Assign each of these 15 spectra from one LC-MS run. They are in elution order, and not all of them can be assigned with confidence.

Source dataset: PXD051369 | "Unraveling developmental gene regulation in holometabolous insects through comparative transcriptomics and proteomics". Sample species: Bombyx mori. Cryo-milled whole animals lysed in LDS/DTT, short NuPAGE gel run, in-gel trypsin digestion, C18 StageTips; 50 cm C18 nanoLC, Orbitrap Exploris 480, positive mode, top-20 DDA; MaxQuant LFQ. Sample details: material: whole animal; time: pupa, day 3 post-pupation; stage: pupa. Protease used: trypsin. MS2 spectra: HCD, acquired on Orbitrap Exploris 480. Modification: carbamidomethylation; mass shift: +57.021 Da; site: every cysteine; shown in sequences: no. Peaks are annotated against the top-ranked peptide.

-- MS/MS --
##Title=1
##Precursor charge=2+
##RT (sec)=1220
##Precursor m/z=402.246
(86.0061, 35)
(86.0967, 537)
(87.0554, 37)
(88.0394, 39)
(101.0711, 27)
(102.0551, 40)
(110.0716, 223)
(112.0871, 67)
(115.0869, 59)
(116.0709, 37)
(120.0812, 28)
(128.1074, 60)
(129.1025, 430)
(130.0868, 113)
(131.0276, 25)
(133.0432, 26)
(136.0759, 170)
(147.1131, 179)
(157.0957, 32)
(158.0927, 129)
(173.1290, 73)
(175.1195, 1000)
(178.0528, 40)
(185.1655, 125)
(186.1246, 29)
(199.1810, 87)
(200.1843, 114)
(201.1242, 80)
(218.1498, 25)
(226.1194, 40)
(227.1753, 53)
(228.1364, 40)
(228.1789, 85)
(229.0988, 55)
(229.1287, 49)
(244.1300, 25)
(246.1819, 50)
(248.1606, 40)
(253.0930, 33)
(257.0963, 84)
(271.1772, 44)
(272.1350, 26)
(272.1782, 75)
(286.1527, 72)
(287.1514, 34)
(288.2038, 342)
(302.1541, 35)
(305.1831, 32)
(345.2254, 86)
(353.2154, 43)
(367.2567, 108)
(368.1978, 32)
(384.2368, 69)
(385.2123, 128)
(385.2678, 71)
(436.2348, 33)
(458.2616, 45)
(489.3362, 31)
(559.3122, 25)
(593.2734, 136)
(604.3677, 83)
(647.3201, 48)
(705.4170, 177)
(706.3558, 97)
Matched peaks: -
Sequences that fit: no peptide assigned

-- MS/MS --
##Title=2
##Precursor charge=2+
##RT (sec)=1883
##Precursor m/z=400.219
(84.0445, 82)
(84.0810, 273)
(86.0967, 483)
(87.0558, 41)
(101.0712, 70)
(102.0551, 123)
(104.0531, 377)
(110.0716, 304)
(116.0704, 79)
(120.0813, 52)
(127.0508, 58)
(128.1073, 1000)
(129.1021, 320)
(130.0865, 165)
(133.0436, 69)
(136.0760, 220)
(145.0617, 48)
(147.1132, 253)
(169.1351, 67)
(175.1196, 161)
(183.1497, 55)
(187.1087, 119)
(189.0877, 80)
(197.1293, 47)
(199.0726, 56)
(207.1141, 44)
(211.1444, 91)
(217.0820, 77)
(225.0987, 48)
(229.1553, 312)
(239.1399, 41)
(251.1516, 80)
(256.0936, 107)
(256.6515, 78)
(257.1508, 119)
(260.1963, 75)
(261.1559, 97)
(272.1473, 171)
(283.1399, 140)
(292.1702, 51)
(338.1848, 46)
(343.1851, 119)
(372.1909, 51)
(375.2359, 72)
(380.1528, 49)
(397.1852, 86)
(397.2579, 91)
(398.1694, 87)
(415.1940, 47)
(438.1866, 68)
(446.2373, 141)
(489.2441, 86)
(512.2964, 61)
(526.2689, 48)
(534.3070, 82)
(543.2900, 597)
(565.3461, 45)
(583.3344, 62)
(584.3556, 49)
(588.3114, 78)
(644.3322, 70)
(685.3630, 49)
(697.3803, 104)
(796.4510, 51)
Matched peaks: y1 +K (147.1132), y2 +L (260.1963), y3 +H (397.2579), b2 +SE (217.0820), y1-H2O (129.1021), y1-NH3 (130.0865), y5-H2O (565.3461), b2-H2O (199.0726), a2 (189.0877), imm E-H2O (84.0445), imm K-NH3 (84.0810), imm L/I (86.0967), imm E (102.0551), imm H (110.0716)
Sequences that fit:
* SEVSHLK, weak

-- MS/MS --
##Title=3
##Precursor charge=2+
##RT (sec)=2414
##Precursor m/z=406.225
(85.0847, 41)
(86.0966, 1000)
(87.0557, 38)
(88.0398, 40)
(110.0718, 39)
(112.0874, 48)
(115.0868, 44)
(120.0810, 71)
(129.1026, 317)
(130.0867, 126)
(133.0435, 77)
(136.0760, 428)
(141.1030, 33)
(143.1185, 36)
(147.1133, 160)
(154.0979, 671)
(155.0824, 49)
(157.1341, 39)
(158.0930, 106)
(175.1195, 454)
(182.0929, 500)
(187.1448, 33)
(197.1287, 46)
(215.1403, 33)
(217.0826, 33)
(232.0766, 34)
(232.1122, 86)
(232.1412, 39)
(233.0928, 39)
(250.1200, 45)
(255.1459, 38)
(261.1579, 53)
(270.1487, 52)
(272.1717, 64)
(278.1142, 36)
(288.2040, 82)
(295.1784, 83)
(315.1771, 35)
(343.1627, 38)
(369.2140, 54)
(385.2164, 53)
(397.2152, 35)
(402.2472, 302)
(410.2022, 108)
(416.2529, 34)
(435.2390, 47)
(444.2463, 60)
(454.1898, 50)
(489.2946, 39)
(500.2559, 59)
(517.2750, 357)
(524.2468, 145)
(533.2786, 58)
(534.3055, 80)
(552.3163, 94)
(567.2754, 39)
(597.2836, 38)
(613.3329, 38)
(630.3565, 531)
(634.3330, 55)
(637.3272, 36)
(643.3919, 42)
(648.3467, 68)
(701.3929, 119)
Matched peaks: -
Sequences that fit: unidentified

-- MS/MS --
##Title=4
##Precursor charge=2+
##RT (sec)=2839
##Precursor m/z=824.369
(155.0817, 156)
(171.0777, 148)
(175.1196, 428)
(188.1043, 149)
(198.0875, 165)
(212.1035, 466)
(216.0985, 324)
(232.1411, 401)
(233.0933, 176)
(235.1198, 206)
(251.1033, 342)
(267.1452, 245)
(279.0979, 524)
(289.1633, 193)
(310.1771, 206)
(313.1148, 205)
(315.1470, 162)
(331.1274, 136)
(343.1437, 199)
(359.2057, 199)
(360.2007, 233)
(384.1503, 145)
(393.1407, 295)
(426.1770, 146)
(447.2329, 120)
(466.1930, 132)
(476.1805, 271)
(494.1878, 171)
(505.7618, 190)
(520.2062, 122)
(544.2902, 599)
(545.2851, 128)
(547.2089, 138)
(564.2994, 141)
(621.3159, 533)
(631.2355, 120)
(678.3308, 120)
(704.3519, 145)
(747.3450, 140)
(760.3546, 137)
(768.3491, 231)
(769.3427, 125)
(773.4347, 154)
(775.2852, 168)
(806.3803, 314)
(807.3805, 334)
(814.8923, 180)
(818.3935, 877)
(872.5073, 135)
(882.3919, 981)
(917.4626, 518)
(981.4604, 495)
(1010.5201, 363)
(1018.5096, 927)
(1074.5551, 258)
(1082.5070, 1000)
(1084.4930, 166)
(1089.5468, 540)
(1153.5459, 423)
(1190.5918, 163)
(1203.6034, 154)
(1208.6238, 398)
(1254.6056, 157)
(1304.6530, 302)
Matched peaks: -
Sequences that fit: none found

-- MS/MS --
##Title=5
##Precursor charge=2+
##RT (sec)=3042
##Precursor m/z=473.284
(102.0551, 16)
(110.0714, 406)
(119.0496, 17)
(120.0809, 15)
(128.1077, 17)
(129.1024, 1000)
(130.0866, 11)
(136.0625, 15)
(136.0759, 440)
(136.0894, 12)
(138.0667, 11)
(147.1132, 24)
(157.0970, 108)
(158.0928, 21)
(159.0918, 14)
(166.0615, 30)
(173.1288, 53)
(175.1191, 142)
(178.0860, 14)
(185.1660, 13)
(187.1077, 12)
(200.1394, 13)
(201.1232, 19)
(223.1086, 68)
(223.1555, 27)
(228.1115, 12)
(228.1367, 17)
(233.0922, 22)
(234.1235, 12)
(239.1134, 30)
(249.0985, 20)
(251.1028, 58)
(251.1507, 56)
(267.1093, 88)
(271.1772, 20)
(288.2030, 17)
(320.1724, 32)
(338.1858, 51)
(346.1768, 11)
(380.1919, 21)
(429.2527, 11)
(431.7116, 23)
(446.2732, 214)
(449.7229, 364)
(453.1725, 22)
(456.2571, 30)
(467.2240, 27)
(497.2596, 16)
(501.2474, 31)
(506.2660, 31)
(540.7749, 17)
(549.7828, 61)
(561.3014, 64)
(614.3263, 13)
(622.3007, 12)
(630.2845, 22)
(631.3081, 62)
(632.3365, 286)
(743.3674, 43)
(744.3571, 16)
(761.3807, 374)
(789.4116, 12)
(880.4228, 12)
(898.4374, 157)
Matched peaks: -
Sequences that fit: no peptide assigned
A peptide near this m/z would explain some peaks: GVYSLHEADGTIR, charge 3, m/z 473.24; its peaks: b2 (157.0970), y1 (175.1191), y2 (288.2030), y4 (446.2732), y5 (561.3014), y6 (632.3365), y7 (761.3807), y8 (898.4374)

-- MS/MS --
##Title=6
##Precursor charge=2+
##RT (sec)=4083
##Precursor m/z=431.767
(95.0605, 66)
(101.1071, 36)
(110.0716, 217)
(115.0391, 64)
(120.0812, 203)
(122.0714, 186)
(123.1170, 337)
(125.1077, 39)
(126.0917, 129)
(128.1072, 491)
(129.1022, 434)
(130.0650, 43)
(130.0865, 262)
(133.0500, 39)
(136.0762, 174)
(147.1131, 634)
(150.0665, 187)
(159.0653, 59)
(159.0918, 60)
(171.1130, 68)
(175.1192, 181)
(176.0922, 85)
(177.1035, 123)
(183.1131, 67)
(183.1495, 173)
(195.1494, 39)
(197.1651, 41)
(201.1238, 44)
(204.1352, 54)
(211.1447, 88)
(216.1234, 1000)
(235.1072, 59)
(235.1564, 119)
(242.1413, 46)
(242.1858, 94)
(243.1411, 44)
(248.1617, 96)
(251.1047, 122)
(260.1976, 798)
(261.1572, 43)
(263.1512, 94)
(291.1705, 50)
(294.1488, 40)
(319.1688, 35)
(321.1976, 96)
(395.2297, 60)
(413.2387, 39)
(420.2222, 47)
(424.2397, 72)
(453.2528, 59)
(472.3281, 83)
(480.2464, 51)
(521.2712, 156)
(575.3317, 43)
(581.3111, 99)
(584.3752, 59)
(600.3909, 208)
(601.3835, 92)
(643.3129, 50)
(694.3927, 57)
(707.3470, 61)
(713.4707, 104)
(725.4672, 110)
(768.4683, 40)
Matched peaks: y1 +R (175.1192), y4 +IAL (472.3281), b2 +AY (235.1072), b5 +RIA (575.3317), imm Y (136.0762)
Sequences that fit:
* AYRIALR, very weak

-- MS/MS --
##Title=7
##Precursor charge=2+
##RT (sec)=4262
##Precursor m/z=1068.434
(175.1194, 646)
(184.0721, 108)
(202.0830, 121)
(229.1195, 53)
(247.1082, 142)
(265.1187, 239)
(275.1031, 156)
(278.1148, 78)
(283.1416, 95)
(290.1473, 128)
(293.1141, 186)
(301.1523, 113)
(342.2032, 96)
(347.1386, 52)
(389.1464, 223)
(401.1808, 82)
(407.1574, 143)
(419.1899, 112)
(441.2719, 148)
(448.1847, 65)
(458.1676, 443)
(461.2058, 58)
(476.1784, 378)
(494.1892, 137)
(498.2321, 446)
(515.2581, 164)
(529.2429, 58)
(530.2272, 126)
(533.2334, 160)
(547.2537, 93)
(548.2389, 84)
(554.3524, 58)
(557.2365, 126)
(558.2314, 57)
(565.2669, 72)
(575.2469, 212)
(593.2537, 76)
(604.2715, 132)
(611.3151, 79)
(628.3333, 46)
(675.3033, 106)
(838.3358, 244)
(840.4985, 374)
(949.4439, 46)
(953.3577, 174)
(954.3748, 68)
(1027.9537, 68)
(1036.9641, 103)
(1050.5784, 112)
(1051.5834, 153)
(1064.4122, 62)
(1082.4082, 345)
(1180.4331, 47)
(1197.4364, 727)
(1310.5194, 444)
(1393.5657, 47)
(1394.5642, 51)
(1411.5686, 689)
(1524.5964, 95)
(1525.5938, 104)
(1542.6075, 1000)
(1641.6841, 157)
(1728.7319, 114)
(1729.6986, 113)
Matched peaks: -
Sequences that fit: no confident match

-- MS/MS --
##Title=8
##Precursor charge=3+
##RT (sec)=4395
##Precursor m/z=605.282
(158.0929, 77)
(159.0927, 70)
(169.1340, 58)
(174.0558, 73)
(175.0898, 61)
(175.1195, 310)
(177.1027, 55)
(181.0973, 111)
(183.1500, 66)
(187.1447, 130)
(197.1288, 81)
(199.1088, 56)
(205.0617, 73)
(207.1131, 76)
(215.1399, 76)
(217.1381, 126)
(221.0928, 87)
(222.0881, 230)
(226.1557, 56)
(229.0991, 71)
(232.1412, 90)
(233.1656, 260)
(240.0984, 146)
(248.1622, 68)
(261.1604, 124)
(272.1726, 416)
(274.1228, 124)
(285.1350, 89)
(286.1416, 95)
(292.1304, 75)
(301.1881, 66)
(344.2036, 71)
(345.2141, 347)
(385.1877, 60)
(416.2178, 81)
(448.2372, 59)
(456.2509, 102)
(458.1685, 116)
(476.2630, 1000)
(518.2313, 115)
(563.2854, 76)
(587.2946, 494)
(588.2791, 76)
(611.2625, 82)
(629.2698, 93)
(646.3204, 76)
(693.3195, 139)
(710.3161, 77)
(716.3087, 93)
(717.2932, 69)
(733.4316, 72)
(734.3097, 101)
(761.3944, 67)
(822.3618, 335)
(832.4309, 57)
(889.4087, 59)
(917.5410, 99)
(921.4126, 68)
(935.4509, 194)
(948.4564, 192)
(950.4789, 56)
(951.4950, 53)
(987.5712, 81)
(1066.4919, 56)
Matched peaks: -
Sequences that fit: no peptide assigned

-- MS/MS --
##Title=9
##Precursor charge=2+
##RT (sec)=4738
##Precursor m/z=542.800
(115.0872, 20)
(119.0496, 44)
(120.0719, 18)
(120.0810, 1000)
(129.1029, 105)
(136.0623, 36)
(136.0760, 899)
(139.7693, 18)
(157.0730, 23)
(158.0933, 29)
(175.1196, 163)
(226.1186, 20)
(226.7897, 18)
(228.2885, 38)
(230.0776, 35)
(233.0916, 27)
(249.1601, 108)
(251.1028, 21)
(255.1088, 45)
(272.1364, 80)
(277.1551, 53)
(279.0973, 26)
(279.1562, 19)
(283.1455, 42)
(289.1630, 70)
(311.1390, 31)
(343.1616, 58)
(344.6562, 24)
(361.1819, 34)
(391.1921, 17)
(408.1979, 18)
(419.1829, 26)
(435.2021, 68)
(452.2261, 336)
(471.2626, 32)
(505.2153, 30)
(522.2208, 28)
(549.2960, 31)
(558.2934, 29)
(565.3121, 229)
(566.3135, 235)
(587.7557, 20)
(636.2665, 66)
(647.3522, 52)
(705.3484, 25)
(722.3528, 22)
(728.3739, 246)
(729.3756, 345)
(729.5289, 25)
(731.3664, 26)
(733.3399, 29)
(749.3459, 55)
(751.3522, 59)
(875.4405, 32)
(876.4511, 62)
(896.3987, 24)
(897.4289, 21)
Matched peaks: -
Sequences that fit: unknown
A peptide near this m/z would explain some peaks: YDKDNLFYIYNR, charge 3, m/z 541.93; its peaks: y1 (175.1196), b2 (279.0973), y2 (289.1630), y3 (452.2261), b4 (522.2208), y4 (565.3121), b5 (636.2665), y5 (728.3739), b6 (749.3459), y6 (875.4405)

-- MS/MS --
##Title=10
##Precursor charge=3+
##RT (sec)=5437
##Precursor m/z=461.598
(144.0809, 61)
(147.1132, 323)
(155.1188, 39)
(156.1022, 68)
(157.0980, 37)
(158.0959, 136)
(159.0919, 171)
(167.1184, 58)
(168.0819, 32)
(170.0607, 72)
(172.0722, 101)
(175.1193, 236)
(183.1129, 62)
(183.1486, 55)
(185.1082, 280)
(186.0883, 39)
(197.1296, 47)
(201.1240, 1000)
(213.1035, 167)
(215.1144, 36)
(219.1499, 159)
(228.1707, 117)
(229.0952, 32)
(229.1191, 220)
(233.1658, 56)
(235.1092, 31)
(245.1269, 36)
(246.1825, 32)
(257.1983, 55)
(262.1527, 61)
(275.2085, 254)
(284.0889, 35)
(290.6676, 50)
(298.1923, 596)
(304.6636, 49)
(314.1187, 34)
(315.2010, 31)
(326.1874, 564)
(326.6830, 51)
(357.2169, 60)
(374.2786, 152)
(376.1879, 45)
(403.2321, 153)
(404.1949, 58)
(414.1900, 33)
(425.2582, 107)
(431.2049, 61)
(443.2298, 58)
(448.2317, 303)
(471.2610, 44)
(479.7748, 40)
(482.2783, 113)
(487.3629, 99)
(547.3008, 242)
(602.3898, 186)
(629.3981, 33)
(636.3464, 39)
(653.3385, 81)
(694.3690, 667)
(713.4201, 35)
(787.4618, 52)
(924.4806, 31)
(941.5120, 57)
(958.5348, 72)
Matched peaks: -
Sequences that fit: unknown

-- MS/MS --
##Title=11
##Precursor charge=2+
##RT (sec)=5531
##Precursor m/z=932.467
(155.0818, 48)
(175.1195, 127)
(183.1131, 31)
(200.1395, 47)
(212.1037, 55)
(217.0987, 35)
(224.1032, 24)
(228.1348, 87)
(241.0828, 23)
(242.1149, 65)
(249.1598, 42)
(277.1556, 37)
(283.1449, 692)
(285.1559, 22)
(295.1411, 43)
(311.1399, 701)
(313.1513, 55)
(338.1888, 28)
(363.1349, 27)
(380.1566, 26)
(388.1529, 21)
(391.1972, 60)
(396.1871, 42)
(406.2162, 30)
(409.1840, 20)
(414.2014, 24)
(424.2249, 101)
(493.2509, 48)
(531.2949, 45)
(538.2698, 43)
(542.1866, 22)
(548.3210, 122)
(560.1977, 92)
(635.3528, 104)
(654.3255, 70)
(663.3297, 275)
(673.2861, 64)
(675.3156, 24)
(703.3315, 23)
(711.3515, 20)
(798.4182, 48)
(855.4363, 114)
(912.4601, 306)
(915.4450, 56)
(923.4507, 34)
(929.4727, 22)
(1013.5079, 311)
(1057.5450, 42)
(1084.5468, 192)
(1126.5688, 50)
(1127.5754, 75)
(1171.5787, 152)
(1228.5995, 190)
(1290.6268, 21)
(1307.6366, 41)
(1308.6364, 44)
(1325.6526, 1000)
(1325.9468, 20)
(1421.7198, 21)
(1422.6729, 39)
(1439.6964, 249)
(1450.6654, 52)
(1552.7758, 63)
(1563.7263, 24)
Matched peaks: -
Sequences that fit: none found

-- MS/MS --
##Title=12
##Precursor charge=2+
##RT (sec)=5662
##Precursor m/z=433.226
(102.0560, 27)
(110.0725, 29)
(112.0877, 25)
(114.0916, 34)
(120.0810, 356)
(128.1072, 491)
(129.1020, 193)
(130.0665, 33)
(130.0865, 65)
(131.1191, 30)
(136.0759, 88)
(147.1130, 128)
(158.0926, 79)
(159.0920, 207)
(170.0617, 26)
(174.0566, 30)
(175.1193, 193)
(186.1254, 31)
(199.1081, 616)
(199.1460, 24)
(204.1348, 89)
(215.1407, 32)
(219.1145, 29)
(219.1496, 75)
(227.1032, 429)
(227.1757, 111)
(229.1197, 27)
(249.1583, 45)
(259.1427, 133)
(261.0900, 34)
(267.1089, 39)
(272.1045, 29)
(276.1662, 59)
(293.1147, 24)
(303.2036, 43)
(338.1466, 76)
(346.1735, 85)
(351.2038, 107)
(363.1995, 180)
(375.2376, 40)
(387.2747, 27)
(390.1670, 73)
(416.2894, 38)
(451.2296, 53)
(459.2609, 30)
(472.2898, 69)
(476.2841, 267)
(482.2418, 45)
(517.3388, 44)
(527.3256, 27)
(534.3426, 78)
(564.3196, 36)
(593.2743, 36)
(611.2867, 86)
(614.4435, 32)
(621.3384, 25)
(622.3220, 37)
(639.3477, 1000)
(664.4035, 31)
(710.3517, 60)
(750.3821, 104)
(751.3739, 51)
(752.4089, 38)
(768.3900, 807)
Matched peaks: -
Sequences that fit: no reliable match

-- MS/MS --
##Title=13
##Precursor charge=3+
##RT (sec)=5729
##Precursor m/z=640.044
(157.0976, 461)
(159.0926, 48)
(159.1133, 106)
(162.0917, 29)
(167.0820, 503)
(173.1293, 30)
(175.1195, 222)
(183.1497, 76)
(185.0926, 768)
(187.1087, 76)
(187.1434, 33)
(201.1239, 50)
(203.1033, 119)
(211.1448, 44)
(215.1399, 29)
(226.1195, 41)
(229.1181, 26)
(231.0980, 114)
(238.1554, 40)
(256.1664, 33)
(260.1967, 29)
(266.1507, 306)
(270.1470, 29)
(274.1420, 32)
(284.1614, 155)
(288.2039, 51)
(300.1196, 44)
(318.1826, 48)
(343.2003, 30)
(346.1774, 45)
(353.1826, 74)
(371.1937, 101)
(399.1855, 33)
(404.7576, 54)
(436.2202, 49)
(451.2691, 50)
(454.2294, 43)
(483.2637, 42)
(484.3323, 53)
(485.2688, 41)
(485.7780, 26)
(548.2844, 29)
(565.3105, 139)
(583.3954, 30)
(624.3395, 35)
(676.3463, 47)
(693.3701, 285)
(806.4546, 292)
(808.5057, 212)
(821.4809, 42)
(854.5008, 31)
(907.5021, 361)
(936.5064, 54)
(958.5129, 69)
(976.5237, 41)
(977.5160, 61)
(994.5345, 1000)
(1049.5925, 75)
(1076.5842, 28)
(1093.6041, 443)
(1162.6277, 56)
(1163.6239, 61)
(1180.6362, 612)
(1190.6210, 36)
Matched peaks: y1 +R (175.1195), y4 +PLV (484.3323), y5 +V (583.3954), y7 +PQ (808.5057), y7++ (404.7576), y15++ (854.5008), b2 +IP (211.1448), b10-NH3 (1093.6041), a2 (183.1497)
Sequences that fit:
* IPPSDVKPYIPQVPLVR, weak

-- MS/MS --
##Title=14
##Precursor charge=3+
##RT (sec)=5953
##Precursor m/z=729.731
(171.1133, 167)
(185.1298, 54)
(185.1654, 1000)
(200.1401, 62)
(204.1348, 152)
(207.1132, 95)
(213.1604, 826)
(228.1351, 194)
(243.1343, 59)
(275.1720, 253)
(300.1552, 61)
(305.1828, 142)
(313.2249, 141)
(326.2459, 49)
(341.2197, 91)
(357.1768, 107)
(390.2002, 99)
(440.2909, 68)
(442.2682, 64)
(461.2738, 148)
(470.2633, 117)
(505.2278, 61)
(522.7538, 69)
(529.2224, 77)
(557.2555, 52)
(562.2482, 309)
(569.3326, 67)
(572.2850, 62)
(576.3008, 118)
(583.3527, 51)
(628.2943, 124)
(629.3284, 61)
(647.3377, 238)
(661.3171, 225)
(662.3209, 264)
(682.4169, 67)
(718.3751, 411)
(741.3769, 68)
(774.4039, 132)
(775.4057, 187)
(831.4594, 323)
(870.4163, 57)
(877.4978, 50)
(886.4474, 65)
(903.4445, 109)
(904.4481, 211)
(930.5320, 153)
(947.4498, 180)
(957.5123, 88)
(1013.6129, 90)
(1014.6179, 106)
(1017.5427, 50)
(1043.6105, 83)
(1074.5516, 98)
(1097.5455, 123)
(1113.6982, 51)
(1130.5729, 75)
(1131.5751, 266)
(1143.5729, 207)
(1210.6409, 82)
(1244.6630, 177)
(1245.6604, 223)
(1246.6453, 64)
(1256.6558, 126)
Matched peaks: -
Sequences that fit: no confident match
A peptide near this m/z would explain some peaks: AVEQEFKDPVLVLAADGVGTK, charge 3, m/z 729.40; its peaks: b2 (171.1133), b3 (300.1552), y3 (305.1828), y5 (461.2738), b5 (557.2555), y6 (576.3008), y7 (647.3377), y8 (718.3751), y9 (831.4594), y10 (930.5320), b8 (947.4498), y11 (1043.6105), b10 (1143.5729), b11 (1256.6558)

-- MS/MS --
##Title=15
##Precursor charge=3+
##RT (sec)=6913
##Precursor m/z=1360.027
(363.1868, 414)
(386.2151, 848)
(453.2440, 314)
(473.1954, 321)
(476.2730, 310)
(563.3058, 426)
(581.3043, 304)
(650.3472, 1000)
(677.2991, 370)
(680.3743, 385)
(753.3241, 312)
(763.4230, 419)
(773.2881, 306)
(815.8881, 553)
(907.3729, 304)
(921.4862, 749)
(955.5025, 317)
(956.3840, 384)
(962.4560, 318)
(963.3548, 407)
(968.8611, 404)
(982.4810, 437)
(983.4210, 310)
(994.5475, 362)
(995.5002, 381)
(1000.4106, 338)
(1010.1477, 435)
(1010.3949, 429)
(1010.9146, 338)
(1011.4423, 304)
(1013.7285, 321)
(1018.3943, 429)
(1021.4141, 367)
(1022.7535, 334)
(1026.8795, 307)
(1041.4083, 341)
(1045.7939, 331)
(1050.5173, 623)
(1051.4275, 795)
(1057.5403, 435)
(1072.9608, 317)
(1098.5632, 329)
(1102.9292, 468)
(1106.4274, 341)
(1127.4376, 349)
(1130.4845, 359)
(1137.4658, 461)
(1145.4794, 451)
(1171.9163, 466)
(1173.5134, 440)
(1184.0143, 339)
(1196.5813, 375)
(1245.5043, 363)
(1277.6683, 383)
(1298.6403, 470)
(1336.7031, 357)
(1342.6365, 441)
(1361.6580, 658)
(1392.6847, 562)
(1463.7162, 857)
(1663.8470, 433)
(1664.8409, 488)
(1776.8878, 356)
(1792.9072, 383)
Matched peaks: y3 +ESK (363.1868), y4 +L (476.2730), y5 +S (563.3058), y6 +S (650.3472), y7 +L (763.4230), y9 +SA (921.4862), y10 +E (1050.5173), y12 +NL (1277.6683), y13 +D (1392.6847), y14 +A (1463.7162), y16 +SL (1663.8470), b5 (453.2440), b6 +Q (581.3043), b7 +V (680.3743), b10 +NSI (994.5475), y16 isotope (1664.8409)
Sequences that fit:
* NIPAGQVNSIIDYLDNEFVALQSLADNLESALSSLESK, strong